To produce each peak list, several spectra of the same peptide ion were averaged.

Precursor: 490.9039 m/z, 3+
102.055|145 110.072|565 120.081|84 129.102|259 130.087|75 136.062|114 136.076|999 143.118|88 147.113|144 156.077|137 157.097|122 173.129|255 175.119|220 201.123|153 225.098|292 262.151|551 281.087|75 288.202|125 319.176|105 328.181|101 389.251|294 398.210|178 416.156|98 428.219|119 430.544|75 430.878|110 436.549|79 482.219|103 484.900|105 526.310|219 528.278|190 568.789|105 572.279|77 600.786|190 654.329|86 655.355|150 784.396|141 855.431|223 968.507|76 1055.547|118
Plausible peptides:
  YN[+0.9840]HSLAEEHTLR - confident
PTMs: deamidation on N2
Theoretical neutral mass: 1469.6899 Da
Intensity explained: 67%
Bonds covered: 11 of 11
Source protein: Maltose O-acetyltransferase (maa, P77791)
Position in protein: 35-46
Residues the ladder does not order: none
Ions assigned: y1 175.119; y2 288.202; y3 389.251; y4 526.310; y5 655.355; y5²⁺ 328.181; y6 784.396; y7 855.431; y7²⁺ 428.219; y8 968.507; y9 1055.547; y9²⁺ 528.278; y10³⁺ 398.210; y11³⁺ 436.549; b3 416.156; y5-H2O²⁺ 319.176; p-H2O³⁺ 484.900; int(SL-CO) 173.129; int(SL) 201.123; int(HS) 225.098; imm E 102.055; imm H 110.072; imm Y 136.076

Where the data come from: Sample origin: Escherichia coli. Fragmentation method: HCD.